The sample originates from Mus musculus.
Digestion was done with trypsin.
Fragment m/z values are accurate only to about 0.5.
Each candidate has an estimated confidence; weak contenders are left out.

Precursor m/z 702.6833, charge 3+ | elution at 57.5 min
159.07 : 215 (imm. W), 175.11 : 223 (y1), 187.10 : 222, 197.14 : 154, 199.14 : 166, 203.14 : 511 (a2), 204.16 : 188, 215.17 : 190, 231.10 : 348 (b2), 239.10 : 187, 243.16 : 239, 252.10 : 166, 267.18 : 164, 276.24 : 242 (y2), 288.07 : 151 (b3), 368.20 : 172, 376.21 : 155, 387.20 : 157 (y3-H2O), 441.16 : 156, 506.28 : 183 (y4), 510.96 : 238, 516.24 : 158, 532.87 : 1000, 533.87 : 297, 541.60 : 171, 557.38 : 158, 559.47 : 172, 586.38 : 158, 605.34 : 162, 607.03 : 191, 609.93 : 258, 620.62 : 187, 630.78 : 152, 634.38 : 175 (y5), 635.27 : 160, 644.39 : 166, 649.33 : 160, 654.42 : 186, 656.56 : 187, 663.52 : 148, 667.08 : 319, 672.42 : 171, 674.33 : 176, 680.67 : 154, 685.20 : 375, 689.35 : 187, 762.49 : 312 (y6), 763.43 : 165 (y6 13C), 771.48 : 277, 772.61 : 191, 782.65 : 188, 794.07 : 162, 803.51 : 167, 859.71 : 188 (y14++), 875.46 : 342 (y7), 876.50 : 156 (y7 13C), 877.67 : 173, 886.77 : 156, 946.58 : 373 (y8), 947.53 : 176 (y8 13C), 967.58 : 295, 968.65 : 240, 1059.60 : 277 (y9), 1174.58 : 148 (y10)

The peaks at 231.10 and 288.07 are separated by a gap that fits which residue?
The distance between the peaks is 56.97, which fits the residue mass of glycine (G), 57.02.

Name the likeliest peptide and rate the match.
TEGTLEDWDLAIQKTETR (prob. 0.99)

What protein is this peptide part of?
Spliceosome associated factor 3, U4/U6 recycling protein (Sart3, Q9JLI8), residues 556 to 573.